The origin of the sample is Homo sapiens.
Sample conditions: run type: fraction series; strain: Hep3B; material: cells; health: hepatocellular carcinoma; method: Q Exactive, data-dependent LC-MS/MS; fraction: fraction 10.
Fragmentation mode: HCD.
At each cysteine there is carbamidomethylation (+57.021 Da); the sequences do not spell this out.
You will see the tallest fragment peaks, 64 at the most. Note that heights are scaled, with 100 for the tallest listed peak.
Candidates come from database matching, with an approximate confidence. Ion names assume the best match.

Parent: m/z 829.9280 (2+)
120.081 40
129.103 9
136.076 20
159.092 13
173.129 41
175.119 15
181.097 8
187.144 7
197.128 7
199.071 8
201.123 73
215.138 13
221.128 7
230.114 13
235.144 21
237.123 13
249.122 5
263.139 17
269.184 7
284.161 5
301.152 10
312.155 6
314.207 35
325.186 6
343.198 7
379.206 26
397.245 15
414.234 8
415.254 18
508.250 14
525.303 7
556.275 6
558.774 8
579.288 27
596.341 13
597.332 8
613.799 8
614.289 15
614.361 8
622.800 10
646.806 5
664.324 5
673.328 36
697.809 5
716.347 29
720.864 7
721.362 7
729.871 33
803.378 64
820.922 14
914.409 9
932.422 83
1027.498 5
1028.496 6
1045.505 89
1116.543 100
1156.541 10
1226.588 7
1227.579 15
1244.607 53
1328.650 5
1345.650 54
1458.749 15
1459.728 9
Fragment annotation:
immonium F 120.081
a2 173.129
y1 175.119
internal LT-CO 187.144
internal LT-H2O 197.128
b2 201.123
internal LT 215.138
internal TQ 230.114
internal TQA 301.152
b3 314.207
internal LTQ-H2O 325.186
internal LTQ 343.198
y3 379.206
b4-H2O 397.245
internal LTQA 414.234
b4 415.254
y4 508.250
b5-H2O 525.303
y10^2 558.774
y5 579.288
b6-H2O 596.341
y11-H2O^2 613.799
y11-NH3^2 614.289
y11^2 622.800
y12-H2O^2 664.324
y12^2 673.328
y6 716.347
y13-H2O^2 720.864
y13-NH3^2 721.362
y13^2 729.871
y7 803.378
parent-H2O^2 820.922
y8-H2O 914.409
y8 932.422
y9-H2O 1027.498
y9-H2O isotope 1028.496
y9 1045.505
y10 1116.543
y11-H2O 1226.588
y11-NH3 1227.579
y11 1244.607
y12 1345.650
Suggested sequence: SLLTQALESHAEGFR, secure, 99%
Modifications: none
Formula: C72H115N21O24
Precursor mass error: -0.6 ppm
Matched intensity: 83%
Organism: Homo sapiens